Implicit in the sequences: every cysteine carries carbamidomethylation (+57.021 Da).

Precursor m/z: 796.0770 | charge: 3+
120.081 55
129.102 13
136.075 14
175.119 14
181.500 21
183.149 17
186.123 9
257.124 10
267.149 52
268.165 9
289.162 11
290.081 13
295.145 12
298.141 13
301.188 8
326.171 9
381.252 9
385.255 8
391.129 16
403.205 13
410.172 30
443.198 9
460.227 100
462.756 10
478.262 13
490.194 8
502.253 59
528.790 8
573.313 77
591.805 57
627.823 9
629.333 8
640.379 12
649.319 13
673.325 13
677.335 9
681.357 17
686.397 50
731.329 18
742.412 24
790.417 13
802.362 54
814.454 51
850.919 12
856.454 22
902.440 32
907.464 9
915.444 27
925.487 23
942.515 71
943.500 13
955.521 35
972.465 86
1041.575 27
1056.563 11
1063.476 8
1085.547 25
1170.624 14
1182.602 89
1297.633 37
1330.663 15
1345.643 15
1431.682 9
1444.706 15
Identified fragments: 175.119 (y1) | 289.162 (y2) | 403.205 (y3) | 460.227 (y4) | 573.313 (y5) | 686.397 (y6) | 814.454 (y7) | 942.515 (y8) | 1041.575 (y9) | 1170.624 (y10) | 1330.663 (y11) | 1431.682 (y12) | 629.333 (b6) | 742.412 (b7) | 856.454 (b8) | 955.521 (b9) | 478.262 (b9++) | 1056.563 (b10) | 528.790 (b10++) | 1345.643 (b12) | 673.325 (b12++) | 1444.706 (b13) | 850.919 (b15++) | 907.464 (b16++) | 443.198 (y4-NH3) | 925.487 (y8-NH3) | 298.141 (b3-H2O) | 186.123 (internal GK) | 257.124 (internal QQ) | 290.081 (internal CE) | 391.129 (internal TCE) | 490.194 (internal VTCE)
Top candidate: DTVGKQINVTCEVQQLLGNNR, firm
Chemical formula: C98H168N32O35S
Monoisotopic mass: 2385.2071 Da
Mass error: +0.9 ppm
Backbone bonds with an ion: 15 of 20
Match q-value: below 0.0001
Source protein: ATP synthase subunit beta, chloroplastic (atpB, P05037)
Measured neutral mass: 2385.209 Da
Likely interfering peptide: FFDPLGLANDPEEK (2+, m/z 796.39): 295.145 (b2) | 410.172 (b3) | 502.253 (y4) | 677.335 (b6) | 790.417 (b7) | 802.362 (y7) | 915.444 (y8) | 972.465 (y9) | 1085.547 (y10) | 1182.602 (y11) | 1297.633 (y12)

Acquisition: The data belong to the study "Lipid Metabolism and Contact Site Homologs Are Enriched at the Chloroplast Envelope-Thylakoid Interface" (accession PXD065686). In terms of species, the sample is from Lathyrus oleraceus. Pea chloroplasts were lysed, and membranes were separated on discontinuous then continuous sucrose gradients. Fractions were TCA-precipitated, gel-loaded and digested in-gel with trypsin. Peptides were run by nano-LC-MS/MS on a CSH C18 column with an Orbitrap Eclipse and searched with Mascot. The sample: material: chloroplast membrane fraction; extract: sucrose gradient membrane fraction, in-gel tryptic digest. For digestion, trypsin was used. Spectra were acquired on Orbitrap Eclipse.